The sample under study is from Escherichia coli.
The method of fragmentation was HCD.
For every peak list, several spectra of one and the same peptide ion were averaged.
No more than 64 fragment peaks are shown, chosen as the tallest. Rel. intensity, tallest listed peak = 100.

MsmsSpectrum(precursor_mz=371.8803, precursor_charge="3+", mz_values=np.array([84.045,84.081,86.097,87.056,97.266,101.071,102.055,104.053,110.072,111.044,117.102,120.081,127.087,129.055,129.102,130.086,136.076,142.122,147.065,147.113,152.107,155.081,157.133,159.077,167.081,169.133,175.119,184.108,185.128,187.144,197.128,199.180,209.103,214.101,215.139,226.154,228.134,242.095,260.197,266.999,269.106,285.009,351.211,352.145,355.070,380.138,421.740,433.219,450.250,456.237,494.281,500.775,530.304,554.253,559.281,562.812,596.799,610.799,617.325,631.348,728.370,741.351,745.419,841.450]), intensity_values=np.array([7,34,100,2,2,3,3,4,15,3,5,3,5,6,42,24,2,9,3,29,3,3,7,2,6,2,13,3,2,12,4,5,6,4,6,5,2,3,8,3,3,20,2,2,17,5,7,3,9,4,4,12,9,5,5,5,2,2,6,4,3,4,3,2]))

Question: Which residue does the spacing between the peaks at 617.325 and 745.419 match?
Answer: The peaks are 128.094 apart, matching lysine (K) with residue mass 128.095.

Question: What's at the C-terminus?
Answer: K (lysine).

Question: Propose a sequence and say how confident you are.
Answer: ITGPKNENIK (confident)

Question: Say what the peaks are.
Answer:
86.097 imm(L/I)
129.102 y1-H2O+
84.081 imm(K-NH3)
147.113 y1+
130.086 y1-NH3+
500.775 y9++
187.144 a2+
450.250 y8++
260.197 y2+
421.740 y7++
84.045 imm(E-H2O)
215.139 b2+
617.325 y5+
127.087 int. GP-CO
226.154 int. PK
197.128 b2-H2O+
155.081 int. GP
102.055 imm(E)
745.419 y6+
159.077 int. TG
87.056 imm(N)
228.134 int. NI

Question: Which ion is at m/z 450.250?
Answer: m/z 450.250 is assigned as y8++, that is, the last 8 residues (GPKNENIK), charge 2+.

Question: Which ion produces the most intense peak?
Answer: m/z 86.097 is assigned as imm(L/I), that is, the immonium ion of leucine or isoleucine.

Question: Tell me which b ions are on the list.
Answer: b2.

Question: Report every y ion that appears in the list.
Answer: y1, y2, y5, y6, y7, y8 and y9.